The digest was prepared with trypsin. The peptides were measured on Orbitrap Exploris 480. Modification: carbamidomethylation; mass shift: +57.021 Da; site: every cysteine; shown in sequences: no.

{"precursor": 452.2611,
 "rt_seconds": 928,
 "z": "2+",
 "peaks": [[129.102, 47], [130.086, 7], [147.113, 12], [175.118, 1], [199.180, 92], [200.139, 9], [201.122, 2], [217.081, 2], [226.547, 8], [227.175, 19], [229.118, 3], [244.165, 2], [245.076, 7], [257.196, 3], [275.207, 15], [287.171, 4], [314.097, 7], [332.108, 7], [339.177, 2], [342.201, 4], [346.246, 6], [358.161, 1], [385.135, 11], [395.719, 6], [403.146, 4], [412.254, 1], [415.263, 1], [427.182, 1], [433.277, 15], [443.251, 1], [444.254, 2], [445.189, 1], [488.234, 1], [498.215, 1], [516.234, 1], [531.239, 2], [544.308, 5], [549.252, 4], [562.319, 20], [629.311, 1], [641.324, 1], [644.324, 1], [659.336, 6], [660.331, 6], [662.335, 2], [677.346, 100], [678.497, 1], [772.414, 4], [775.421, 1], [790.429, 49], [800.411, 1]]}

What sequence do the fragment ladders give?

The uncharged mass of the precursor at m/z 452.2611 (2+) is 902.508 Da.

The y series goes from the C-terminus, and its starting value is water plus a proton (19.018):
y1 147.113: +128.095 = K
y2 275.207: +128.094 = K
y3 346.246: +71.039 = A
y4 433.277: +87.031 = S
y5 562.319: +129.042 = E
y6 677.346: +115.027 = D
y7 790.429: +113.083 = L/I
The last y ion falls 113.09 short of MH+, which corresponds to L/I

b-ion series, N-terminus onward, starting at 1.007 (a proton):
b2 227.175: +226.168 = maybe L/I + L/I
b3 342.201: +115.026 = D
b 629.311: +287.110 = maybe T + W; order not shown
Delta mass, final b ion to full peptide (MH+ minus water): 256.19 = maybe K + K

The matching sequence is LLDESAKK, which has a calculated mass of 902.507 Da. The steps do not tell L from I, so the letters chosen there are not shown by the ladders.

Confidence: 0.99
Ions assigned: 147.113 y(1) | 275.207 y(2) | 346.246 y(3) | 433.277 y(4) | 562.319 y(5) | 677.346 y(6) | 339.177 y(6)(2+) | 790.429 y(7) | 395.719 y(7)(2+) | 227.175 b(2) | 342.201 b(3) | 629.311 b(6) | 129.102 y(1)-H2O | 130.086 y(1)-NH3 | 257.196 y(2)-H2O | 415.263 y(4)-H2O | 544.308 y(5)-H2O | 659.336 y(6)-H2O | 772.414 y(7)-H2O | 199.180 a(2) | 443.251 precursor-H2O(2+) | 200.139 internal AK | 201.122 internal LD-CO | 217.081 internal ES | 229.118 internal LD | 245.076 internal DE | 287.171 internal SAK | 314.097 internal DES-H2O | 332.108 internal DES | 358.161 internal LDE | 403.146 internal DESA | 445.189 internal LDES